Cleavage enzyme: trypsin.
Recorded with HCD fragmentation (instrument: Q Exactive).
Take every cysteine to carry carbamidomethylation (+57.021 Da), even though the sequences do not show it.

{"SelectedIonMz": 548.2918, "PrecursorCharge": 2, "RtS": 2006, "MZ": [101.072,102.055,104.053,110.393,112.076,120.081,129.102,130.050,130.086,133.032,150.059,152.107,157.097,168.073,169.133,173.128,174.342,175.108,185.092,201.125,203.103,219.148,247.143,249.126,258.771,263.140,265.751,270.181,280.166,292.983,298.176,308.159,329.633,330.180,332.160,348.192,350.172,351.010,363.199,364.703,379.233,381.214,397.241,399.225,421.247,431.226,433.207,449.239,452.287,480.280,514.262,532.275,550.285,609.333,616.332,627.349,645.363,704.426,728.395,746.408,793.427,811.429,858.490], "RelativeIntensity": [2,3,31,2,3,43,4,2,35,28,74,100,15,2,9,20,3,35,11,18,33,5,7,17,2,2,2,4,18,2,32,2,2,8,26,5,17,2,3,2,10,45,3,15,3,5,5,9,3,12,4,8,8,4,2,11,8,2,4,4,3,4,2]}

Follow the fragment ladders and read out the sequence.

Charge 2+ and m/z 548.2918 put the neutral mass of the precursor at 1094.569 Da.

b series read N-terminus first; origin at a proton (1.007):
b2 203.103: +202.096 = maybe A + M, or T + T; order not shown
b3 350.172: +147.069 = F
b4 449.239: +99.067 = V
b5 550.285: +101.046 = T
b ion 746.408: +196.123 = maybe P + V; order not shown
The last b ion falls 331.16 short of MH+ minus water, which corresponds to an open gap

These singly charged ions give only part of the sequence: [gap 202.096]FVT[gap 196.123][gap 331.16].

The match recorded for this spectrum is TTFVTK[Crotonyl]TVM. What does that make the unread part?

202.096 = TT (calculated 202.095)
196.123 = K[Crotonyl] (calculated 196.121)
331.16 = TVM (calculated 331.157)
Calculated mass 1094.568 Da; observed 1094.569 Da.

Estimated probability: 99%
Matched peaks: 104.053 [imm. M] | 120.081 [imm. F] | 150.059 [y1] | 173.128 [VT-CO internal] | 175.108 [a2] | 185.092 [b2-H2O] | 201.125 [VT internal] | 203.103 [b2] | 219.148 [FV-CO internal] | 247.143 [FV internal] | 249.126 [y2] | 270.181 [TK[Crotonyl]-CO internal] | 280.166 [TK[Crotonyl]-H2O internal] | 298.176 [TK[Crotonyl] internal] | 330.180 [TFV-H2O internal] | 332.160 [b3-H2O] | 348.192 [TFV internal] | 350.172 [b3] | 364.703 [b6-H2O^2] | 379.233 [VTK[Crotonyl]-H2O internal] | 381.214 [TK[Crotonyl]T-H2O internal] | 397.241 [VTK[Crotonyl] internal] | 399.225 [TK[Crotonyl]T internal] | 421.247 [a4] | 431.226 [b4-H2O] | 449.239 [b4] | 532.275 [b5-H2O] | 550.285 [b5] | 728.395 [b6-H2O] | 746.408 [b6]